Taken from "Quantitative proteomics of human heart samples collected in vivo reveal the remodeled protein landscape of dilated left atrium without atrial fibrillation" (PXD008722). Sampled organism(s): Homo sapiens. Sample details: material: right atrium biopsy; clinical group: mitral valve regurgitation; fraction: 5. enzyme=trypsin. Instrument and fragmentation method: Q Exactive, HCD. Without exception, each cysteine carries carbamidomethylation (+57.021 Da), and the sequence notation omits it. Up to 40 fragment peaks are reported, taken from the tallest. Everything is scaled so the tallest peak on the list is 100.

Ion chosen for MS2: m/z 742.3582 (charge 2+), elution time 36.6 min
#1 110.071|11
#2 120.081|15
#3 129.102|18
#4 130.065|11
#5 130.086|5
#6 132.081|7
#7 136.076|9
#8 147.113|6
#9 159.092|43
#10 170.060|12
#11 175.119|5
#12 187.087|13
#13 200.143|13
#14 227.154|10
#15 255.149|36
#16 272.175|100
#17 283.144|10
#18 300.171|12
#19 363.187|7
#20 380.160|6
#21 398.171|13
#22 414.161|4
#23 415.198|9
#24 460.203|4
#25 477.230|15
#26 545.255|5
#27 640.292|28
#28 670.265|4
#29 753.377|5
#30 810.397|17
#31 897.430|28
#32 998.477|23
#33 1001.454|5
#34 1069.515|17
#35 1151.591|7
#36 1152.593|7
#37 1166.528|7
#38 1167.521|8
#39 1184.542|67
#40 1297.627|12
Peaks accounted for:
147.113 → y1 +K
363.187 → y3 +SE
477.230 → y4 +N
640.292 → y5 +Y
753.377 → y6 +I
810.397 → y7 +G
897.430 → y8 +S
998.477 → y9 +T
1069.515 → y10 +A
1184.542 → y11 +D
1297.627 → y12 +I
300.171 → b2 +WI
415.198 → b3 +D
129.102 → y1-H2O
130.086 → y1-NH3
460.203 → y4-NH3
1166.528 → y11-H2O
1167.521 → y11-NH3
272.175 → a2
136.076 → Imm-Y
159.092 → Imm-W
Potential peptides:
1. WIDATSGIYNSEK | 99%
Molecular formula: C66H98N16O23
Calculated monoisotopic mass: 1482.6991 Da
Mass error: +1.9 ppm
Matched intensity: 70%
Bonds covered: 11 of 12
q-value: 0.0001
From protein: LIM domain only protein 7 (LMO7, Q8WWI1)
Protein positions: 1134-1146
Species: Homo sapiens
Measured neutral mass: 1482.702 Da
Order not shown by the fragments: S11-E12